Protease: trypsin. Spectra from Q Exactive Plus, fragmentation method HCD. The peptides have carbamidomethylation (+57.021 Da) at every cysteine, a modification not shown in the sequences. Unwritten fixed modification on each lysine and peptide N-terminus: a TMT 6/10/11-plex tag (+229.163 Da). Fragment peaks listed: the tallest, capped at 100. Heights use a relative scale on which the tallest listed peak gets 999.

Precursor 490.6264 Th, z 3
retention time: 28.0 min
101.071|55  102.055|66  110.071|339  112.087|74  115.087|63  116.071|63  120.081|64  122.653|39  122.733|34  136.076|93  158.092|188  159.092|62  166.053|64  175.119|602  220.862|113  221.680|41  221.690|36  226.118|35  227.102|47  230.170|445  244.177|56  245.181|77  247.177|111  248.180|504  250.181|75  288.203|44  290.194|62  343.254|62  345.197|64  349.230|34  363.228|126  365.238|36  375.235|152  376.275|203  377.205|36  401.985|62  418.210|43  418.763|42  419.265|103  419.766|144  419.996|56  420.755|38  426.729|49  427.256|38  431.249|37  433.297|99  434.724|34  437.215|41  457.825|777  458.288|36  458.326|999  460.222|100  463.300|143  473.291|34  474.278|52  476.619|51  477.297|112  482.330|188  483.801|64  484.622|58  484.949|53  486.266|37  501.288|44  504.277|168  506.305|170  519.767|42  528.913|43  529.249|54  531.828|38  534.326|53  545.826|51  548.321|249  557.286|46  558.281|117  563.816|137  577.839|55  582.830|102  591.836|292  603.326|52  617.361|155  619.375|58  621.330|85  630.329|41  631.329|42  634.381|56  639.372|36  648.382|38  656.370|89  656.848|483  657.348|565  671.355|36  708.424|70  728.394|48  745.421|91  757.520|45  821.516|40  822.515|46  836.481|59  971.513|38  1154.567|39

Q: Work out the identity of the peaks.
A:
175.12,y1 +R
288.20,y2 +L
375.24,y3 +S
504.28,y4 +E
617.36,y5 +L
745.42,y6 +Q
971.51,y8 +PE
343.25,b1 +I
250.18,b2^2+ +R
363.23,b4^2+ +PE
427.26,b5^2+ +Q
483.80,b6^2+ +L
548.32,b7^2+ +E
591.84,b8^2+ +S
648.38,b9^2+ +L
158.09,y1-NH3
486.27,y4-H2O
728.39,y6-NH3
482.33,b2-NH3
290.19,b3-NH3^2+
708.42,b4-NH3
836.48,b5-NH3
582.83,b8-H2O^2+
639.37,b9-H2O^2+
484.62,precursor-H2O^3+
484.95,precursor-NH3^3+
101.07,imm. Q
102.06,imm. E
112.09,imm. R-NH3
230.17,tag ion

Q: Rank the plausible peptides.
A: IRPEQLESLR, probability 0.99

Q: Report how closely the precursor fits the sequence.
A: Computed m/z 490.6261, giving +0.6 ppm error.

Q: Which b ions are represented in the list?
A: b1, b2, b4, b5, b6, b7, b8 and b9.

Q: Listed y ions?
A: y1, y2, y3, y4, y5, y6 and y8.

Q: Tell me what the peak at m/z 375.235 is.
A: The peak at m/z 375.235 is assigned to y3, which represents the last 3 residues (SLR), charge 1+.